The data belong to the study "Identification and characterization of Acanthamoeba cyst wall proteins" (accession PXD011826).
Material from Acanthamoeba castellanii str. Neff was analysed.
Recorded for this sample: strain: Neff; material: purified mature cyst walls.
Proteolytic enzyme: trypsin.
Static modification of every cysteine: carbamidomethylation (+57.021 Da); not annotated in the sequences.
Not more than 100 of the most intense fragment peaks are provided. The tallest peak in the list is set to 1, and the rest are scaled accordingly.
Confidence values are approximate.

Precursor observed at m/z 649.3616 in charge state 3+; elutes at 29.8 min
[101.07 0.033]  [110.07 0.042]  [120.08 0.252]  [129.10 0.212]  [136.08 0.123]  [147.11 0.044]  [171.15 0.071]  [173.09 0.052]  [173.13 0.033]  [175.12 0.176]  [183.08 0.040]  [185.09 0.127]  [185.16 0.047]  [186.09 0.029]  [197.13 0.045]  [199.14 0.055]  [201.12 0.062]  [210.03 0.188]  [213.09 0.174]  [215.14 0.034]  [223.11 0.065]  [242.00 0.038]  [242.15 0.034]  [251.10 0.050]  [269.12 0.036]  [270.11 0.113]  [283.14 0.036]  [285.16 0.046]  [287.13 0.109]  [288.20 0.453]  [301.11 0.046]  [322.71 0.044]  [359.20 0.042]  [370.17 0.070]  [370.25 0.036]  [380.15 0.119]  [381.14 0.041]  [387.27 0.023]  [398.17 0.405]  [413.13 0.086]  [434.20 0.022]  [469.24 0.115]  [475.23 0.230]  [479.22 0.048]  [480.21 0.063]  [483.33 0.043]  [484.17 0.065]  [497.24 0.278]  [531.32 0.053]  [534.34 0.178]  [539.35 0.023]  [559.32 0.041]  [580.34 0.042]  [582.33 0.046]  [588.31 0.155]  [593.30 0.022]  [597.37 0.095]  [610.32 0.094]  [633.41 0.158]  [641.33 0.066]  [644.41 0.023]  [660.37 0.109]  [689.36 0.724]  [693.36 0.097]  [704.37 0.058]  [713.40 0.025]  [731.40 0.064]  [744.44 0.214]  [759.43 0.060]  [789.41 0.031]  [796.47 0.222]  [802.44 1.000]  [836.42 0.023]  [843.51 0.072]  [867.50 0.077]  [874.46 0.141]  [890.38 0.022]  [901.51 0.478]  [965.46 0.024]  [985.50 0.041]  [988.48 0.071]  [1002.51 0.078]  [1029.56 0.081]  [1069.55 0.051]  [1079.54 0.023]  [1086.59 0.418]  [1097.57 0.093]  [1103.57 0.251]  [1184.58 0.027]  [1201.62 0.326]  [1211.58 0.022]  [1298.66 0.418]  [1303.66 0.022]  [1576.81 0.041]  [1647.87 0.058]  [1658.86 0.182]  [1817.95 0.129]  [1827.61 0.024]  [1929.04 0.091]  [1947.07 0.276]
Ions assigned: [(175.12, "y1+"), (288.20, "y2+"), (531.32, "y4+"), (644.41, "y5+"), (322.71, "y5++"), (759.43, "y6+"), (874.46, "y7+"), (1002.51, "y8+"), (1103.57, "y9+"), (1576.81, "y13+"), (1647.87, "y14+"), (1817.95, "y16+"), (370.25, "b4+"), (483.33, "b5+"), (597.37, "b6+"), (744.44, "b7+"), (843.51, "b8+"), (1658.86, "b15+"), (985.50, "y8-NH3+"), (593.30, "y10-NH3++"), (580.34, "b6-NH3+"), (242.15, "internal-GLA"), (101.07, "Q immonium"), (120.08, "F immonium")]
Candidate peptides:
1. KGLALNFVTQDDLKDLR 99%
Formula: C86H144N24O27; Mass error: -0.2 ppm; Organism: Acanthamoeba castellanii; Precursor neutral mass: 1945.063 Da
Apparently also in the isolation window: VVVDPVSATYNAATSLPSR [z=3] - b2+ 199.14, y3+ 359.20, y5+ 559.32, y6+ 660.37, y7+ 731.40, y8+ 802.44, y10+ 1079.54